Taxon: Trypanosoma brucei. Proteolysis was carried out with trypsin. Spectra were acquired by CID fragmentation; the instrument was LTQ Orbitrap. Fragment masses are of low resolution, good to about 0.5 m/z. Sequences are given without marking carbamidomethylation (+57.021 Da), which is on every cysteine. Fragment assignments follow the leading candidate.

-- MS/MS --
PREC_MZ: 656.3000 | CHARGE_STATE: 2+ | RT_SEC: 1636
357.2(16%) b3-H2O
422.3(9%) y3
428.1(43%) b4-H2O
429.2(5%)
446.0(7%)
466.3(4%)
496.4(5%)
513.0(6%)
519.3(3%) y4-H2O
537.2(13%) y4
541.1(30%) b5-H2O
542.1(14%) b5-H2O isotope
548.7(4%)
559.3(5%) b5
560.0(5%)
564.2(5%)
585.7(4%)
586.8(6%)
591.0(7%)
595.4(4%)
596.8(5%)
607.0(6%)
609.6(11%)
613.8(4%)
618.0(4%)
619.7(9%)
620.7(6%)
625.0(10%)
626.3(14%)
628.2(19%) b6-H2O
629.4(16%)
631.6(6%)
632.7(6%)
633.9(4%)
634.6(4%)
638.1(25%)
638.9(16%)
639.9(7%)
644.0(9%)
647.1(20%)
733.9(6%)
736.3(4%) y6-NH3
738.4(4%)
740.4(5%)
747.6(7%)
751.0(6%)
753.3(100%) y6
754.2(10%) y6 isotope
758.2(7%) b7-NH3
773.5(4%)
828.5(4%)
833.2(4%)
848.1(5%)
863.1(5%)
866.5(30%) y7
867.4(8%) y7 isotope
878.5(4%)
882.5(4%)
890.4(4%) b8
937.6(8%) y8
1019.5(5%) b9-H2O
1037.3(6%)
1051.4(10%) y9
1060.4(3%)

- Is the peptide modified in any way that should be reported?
  No.

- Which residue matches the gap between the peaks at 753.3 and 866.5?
  Measured gap 113.2 versus residue mass 113.1: a match to leucine or isoleucine (L/I).

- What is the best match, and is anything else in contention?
  EMNALSEDFQK
Certainty: 99%

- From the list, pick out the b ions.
  b5 and b8.